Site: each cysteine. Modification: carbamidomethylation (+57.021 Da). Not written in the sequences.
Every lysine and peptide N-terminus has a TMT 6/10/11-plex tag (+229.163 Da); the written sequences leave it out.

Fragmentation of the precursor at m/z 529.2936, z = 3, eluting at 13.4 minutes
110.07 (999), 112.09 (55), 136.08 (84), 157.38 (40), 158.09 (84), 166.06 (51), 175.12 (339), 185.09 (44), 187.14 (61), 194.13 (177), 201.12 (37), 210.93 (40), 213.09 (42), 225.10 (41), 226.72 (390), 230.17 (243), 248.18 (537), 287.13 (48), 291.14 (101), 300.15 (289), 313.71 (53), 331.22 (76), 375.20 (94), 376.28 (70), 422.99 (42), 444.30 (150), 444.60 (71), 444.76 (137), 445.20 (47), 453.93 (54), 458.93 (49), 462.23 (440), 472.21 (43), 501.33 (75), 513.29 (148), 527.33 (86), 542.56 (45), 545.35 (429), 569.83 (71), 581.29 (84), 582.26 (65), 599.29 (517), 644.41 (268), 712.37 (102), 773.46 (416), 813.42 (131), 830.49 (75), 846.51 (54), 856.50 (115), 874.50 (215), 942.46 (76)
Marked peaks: y1 +R = 175.12; y3 +AE = 375.20; y4 +S = 462.23; y5 +H = 599.29; y5^2+ = 300.15; y6 +I = 712.37; y7 +T = 813.42; y8 +E = 942.46; b1 +T = 331.22; b2 +I = 444.30; b3 +T = 545.35; b4 +V = 644.41; b5 +E = 773.46; b6 +T = 874.50; y1-17 = 158.09; y2-17 = 287.13; y4-17 = 445.20; y5-17 = 582.26; y5-18^2+ = 291.14; b3-18 = 527.33; b6-18 = 856.50; a6 = 846.51; TV internal = 201.12; HS internal = 225.10; immonium H = 110.07; immonium R-17 = 112.09; tag ion = 230.17
Suggested sequence: TITVETIHSAER, probability 99%
Modified residues: only the fixed ones
Elemental formula: C65[13C]4H117N18[15N]O23
Calculated monoisotopic mass: 1584.8674 Da
Matched intensity: 69%
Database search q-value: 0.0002
Measured neutral mass: 1584.859 Da

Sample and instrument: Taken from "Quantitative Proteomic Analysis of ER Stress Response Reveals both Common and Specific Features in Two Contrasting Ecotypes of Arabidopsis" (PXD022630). Sample: Arabidopsis thaliana. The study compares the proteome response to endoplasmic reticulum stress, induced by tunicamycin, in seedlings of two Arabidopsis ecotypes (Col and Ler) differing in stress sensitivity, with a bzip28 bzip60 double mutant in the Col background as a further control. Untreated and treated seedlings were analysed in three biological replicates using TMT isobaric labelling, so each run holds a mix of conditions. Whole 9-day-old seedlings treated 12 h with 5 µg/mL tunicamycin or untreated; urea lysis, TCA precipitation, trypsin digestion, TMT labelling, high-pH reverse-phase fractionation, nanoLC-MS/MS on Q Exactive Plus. The digestion used trypsin. Fragmentation used: HCD.